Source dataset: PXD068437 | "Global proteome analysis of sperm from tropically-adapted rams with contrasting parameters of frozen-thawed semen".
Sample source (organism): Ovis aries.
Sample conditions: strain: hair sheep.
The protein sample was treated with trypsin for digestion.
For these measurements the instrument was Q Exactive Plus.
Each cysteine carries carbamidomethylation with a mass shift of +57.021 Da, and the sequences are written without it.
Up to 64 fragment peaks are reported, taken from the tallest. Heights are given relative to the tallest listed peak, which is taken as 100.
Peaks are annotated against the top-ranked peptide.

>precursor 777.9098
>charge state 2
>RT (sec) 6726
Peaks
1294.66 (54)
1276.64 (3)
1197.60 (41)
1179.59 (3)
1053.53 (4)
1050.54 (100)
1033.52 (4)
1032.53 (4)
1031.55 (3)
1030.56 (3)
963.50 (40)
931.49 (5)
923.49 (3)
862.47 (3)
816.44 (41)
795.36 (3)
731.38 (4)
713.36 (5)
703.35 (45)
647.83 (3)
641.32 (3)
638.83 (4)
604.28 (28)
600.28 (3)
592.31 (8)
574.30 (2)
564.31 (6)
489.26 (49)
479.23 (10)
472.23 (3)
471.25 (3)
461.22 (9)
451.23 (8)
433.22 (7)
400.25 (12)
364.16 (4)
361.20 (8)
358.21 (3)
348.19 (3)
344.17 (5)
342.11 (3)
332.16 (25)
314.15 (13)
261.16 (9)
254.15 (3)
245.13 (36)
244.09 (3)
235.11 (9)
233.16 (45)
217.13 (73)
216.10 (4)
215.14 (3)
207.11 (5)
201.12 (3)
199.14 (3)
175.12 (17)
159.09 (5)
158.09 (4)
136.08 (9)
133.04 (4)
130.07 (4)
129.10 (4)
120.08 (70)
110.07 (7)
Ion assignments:
175.12 y1
361.20 y2
489.26 y3
604.28 y4
703.35 y5
816.44 y6
963.50 y7
1050.54 y8
1197.60 y9
1294.66 y10
647.83 y10++
261.16 b2
358.21 b3
592.31 b5
158.09 y1-NH3
344.17 y2-NH3
471.25 y3-H2O
472.23 y3-NH3
1032.53 y8-H2O
1179.59 y9-H2O
1276.64 y10-H2O
638.83 y10-H2O++
574.30 b5-H2O
233.16 a2
564.31 a5
207.11 int(FS-CO)
216.10 int(DQ-CO)
217.13 int(PF-CO)
235.11 int(FS)
244.09 int(DQ)
245.13 int(PF)
314.15 int(PFS-H2O)
332.16 int(PFS)
348.19 int(SFL)
479.23 int(PFSF)
120.08 Imm-F
159.09 Imm-W
1033.52 y8-H2O 13C
Sequence: FIPFSFLVDQWR
Probability: 0.99
Also possible: none found
Modified residues: none | Elemental formula: C78H107N17O17 | Theoretical neutral mass: 1553.8031 Da | Precursor error: +1.3 ppm | Share of listed intensity explained: 87% | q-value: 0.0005 | Neutral mass: 1553.805 Da | Stretches of unproven order: F1-I2